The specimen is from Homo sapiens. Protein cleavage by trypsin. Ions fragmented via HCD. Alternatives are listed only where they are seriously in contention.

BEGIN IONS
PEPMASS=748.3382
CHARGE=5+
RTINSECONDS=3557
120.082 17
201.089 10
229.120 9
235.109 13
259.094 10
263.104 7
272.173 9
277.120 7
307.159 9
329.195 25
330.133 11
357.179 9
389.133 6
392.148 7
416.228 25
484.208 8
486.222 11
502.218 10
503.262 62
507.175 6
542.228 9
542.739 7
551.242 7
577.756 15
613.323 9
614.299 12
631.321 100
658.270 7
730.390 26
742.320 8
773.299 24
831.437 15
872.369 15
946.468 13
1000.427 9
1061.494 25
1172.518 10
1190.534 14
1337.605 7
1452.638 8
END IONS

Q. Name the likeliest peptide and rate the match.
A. LDQEGDDVQTAAEEVLADGDTLDFEDDTVQSSGPR
Probability correct: 0.99

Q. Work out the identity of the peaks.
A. F immonium = 120.082; internal AE = 201.089; b2 = 229.120; internal DF-CO = 235.109; internal EE = 259.094; internal DF = 263.104; y2 = 272.173; internal FE = 277.120; y6-H2O++ = 307.159; y3 = 329.195; internal DDV = 330.133; b3 = 357.179; internal DGDT = 389.133; internal DFE = 392.148; y4 = 416.228; b4 = 486.222; y5 = 503.262; internal DFED = 507.175; y6-NH3 = 614.299; y6 = 631.321; b6 = 658.270; y7 = 730.390; b7 = 773.299; y8 = 831.437; b8 = 872.369; y9 = 946.468; b9 = 1000.427; y10 = 1061.494; b11 = 1172.518; y11 = 1190.534; y12 = 1337.605; y13 = 1452.638

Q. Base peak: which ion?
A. m/z 631.321 is y6: the last 6 residues (QSSGPR), charge 1+.